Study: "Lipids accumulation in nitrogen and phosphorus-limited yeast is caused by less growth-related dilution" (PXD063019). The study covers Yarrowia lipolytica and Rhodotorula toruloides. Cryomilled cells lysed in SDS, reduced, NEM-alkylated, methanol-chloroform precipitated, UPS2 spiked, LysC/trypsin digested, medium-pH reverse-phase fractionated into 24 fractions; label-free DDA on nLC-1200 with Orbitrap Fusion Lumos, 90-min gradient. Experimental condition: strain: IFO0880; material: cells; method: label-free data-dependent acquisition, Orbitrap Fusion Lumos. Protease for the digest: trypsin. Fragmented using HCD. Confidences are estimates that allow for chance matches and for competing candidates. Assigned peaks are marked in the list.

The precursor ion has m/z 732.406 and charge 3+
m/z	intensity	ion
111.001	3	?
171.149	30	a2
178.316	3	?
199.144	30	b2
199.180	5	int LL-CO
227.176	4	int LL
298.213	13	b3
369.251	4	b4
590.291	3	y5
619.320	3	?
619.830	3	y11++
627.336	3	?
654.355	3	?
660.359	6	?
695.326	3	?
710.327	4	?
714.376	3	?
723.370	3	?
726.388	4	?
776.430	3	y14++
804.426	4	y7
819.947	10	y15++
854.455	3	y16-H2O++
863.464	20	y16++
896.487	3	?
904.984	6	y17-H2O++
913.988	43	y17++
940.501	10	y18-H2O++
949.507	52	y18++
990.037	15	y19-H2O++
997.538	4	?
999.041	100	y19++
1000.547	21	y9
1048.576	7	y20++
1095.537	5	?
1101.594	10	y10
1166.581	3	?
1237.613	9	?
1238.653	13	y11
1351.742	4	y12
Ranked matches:
1. VVVATSSSLLHTPVTLANETR (99%)
Mods: none | Calculated monoisotopic mass: 2194.1957 Da | Intensity explained: 87% | Bond coverage: 13 of 20 | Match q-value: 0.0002 | Stretches of unproven order: S8-L9, P13-V14, T15-L16, A17-R21